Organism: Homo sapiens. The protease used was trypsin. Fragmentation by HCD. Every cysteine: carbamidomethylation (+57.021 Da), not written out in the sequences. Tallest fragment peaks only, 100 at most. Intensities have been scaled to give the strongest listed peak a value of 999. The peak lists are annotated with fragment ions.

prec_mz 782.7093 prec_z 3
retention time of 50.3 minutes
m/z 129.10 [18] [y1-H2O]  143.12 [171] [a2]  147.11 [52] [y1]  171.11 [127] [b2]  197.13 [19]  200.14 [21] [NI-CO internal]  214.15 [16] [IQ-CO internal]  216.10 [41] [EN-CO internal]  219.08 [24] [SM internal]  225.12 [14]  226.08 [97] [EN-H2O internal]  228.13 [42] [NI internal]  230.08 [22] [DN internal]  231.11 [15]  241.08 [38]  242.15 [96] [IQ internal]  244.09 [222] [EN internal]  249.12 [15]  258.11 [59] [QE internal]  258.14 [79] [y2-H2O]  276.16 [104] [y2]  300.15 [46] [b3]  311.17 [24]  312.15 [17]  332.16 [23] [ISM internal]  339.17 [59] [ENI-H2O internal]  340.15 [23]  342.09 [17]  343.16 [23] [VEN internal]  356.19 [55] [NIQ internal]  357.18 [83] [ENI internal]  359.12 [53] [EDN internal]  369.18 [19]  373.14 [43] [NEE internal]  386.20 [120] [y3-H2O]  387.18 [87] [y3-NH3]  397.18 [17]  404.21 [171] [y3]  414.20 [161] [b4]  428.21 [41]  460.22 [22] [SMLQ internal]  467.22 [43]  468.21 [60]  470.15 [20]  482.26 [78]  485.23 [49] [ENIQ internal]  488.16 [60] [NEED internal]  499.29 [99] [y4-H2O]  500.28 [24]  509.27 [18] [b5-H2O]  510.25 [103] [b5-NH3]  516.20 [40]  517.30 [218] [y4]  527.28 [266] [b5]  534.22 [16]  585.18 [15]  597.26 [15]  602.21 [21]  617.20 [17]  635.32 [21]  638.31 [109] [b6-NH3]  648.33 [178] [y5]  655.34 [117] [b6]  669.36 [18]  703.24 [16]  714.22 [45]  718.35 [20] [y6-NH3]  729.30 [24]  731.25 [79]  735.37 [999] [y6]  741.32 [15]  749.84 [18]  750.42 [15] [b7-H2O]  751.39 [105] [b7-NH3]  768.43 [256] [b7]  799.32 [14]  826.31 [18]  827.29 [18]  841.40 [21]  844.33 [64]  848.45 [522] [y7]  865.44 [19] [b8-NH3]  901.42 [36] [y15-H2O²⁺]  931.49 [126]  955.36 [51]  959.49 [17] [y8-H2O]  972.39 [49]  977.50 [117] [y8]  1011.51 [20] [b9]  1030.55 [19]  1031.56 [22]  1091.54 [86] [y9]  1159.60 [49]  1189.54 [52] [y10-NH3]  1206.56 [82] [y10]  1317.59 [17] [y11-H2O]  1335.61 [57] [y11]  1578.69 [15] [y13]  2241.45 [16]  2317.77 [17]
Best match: AVENIQINEEDNEISMLQEK 99%
Modifications: none; Elemental formula: C97H160N26O39S; Bonds covered: 17 of 19; From protein: Kit ligand (KITLG, P21583); Position in protein: 247-266; Protein's organism: Homo sapiens